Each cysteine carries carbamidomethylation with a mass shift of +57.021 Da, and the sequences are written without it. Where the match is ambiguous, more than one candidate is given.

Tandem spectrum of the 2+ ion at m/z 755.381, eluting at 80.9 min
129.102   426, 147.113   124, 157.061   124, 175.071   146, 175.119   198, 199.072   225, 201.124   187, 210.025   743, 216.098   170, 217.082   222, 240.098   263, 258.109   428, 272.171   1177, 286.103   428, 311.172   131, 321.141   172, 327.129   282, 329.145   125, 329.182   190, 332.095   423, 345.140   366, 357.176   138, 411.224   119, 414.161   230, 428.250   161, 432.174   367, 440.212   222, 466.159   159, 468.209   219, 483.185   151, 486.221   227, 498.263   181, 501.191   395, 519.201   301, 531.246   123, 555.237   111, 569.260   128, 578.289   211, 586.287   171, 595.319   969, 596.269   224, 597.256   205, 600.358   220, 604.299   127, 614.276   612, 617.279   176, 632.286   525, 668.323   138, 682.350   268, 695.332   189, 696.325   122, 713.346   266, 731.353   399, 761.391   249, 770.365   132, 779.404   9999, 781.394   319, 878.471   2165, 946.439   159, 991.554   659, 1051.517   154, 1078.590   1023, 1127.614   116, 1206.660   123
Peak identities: 175.119 = y1 | 272.171 = y2 | 498.263 = y4 | 595.319 = y5 | 682.350 = y6 | 779.404 = y7 | 878.471 = y8 | 991.554 = y9 | 1078.590 = y10 | 1206.660 = y11 | 175.071 = b2 | 432.174 = b4 | 519.201 = b5 | 632.286 = b6 | 731.353 = b7 | 578.289 = y5-17 | 761.391 = y7-18 | 157.061 = b2-18 | 286.103 = b3-18 | 414.161 = b4-18 | 501.191 = b5-18 | 614.276 = b6-18 | 713.346 = b7-18 | 199.072 = SE-18 internal | 201.124 = SL internal | 216.098 = QS internal | 217.082 = SE internal | 240.098 = EQ-18 internal | 258.109 = EQ internal | 311.172 = QSL-18 internal | 327.129 = SEQ-18 internal | 329.182 = QSL internal | 345.140 = SEQ internal | 428.250 = QSLV internal
Hits: {"SSEQSLVPSPPEPR": "99%"}
Modified residues: none; Molecular formula: C64H104N18O24; Explained intensity: 80%; Bond coverage: 11 of 13; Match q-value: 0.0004; Species: Homo sapiens; Neutral mass: 1508.747 Da; Specificity: one end was not made by the enzyme; Residues the ladder does not order: P11-E12

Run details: The study's record names Homo sapiens and Mus musculus. The protein sample was treated with trypsin for digestion. Data were collected on Q Exactive.